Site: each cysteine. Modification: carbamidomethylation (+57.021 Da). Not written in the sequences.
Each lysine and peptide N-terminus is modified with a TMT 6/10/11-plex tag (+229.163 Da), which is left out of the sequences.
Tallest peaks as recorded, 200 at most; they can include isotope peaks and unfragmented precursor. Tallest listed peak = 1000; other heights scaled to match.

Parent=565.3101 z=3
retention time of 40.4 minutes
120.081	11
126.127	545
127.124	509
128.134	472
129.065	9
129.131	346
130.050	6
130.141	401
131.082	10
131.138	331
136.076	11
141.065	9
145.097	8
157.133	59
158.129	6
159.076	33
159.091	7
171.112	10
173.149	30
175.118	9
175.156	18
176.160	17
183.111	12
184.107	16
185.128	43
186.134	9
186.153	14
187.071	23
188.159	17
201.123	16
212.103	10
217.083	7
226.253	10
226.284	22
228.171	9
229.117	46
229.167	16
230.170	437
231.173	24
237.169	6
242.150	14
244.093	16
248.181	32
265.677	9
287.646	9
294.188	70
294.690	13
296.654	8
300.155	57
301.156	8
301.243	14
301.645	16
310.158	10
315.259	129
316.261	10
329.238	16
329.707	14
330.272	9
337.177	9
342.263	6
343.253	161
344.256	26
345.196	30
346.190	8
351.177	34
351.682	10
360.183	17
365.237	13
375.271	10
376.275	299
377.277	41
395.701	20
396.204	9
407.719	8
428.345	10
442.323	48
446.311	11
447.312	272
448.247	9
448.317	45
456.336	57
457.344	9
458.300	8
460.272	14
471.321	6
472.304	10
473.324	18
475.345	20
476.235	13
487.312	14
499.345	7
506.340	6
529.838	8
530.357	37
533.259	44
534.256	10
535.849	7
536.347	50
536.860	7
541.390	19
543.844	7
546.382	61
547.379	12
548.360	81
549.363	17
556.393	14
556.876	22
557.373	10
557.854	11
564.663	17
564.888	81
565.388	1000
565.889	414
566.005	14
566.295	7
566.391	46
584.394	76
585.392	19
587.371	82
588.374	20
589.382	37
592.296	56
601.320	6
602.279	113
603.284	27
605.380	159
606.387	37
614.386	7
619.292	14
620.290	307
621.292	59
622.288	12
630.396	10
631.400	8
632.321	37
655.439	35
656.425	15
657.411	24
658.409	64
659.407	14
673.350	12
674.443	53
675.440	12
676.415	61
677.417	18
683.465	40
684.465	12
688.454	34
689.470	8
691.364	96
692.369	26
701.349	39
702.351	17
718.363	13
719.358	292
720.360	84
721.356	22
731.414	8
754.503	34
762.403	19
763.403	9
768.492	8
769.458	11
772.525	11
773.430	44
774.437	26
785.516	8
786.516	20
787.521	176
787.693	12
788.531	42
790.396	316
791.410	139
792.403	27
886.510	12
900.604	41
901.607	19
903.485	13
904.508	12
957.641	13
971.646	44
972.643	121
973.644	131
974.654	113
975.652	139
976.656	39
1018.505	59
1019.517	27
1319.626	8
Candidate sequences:
- DMGSVALDAGTAK (99%)
Modified residues: only the fixed ones | Formula: C66[13C]8H126N16[15N]2O24S | Share of listed intensity explained: 58% | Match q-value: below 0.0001 | From protein: GPN-loop GTPase 1 (GPN1, Q9HCN4) | Residues: 298-310 | Organism: Homo sapiens | Neutral mass: 1692.908 Da
Matched peaks: 376.275 y1+, 447.312 y2+, 548.360 y3+, 605.380 y4+, 676.415 y5+, 345.196 b1+, 476.235 b2+, 533.259 b3+, 620.290 b4+, 719.358 b5+, 790.396 b6+, 903.485 b7+, 1018.505 b8+, 265.677 y3-H2O++, 587.371 y4-H2O+, 294.188 y4-H2O++, 658.409 y5-H2O+, 329.707 y5-H2O++, 773.430 y6-H2O+, 886.510 y7-H2O+, 602.279 b4-H2O+, 701.349 b5-H2O+, 448.247 a2+, 592.296 a4+, 691.364 a5+, 762.403 a6+, 129.065 int(AG), 131.082 int(GT-CO), 141.065 int(GT-H2O), 157.133 int(AL-CO), 159.076 int(GT), 171.112 int(VA), 185.128 int(AL), 187.071 int(DA), 201.123 int(LD-CO), 229.117 int(LD), 244.093 int(DAG), 300.155 int(ALD), 230.170 whole tag, 126.127 reporter ion, 127.124 reporter ion, 128.134 reporter ion, 129.131 reporter ion, 130.141 reporter ion, 131.138 reporter ion, 231.173 whole tag M+1, 294.690 y4-H2O++ M+1, 301.156 int(ALD) M+1, 377.277 y1+ M+1, 448.317 y2+ M+1, 549.363 y3+ M+1, 588.374 y4-H2O+ M+1, 603.284 b4-H2O+ M+1, 606.387 y4+ M+1, 621.292 b4+ M+1, 659.407 y5-H2O+ M+1, 677.417 y5+ M+1, 692.369 a5+ M+1, 702.351 b5-H2O+ M+1, 720.360 b5+ M+1, 763.403 a6+ M+1, 774.437 y6-H2O+ M+1

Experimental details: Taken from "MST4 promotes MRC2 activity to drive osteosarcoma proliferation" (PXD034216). Source species: Homo sapiens. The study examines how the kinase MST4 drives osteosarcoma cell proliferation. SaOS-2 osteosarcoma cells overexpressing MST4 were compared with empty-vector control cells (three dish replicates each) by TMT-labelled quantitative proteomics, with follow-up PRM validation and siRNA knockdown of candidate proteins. Experimental condition: strain: SaOS-2; material: osteosarcoma cells; tmt mix: MST4 overexpression and empty vector control, three replicates each. enzyme=trypsin. Fragmentation: HCD; instrument: Orbitrap Fusion.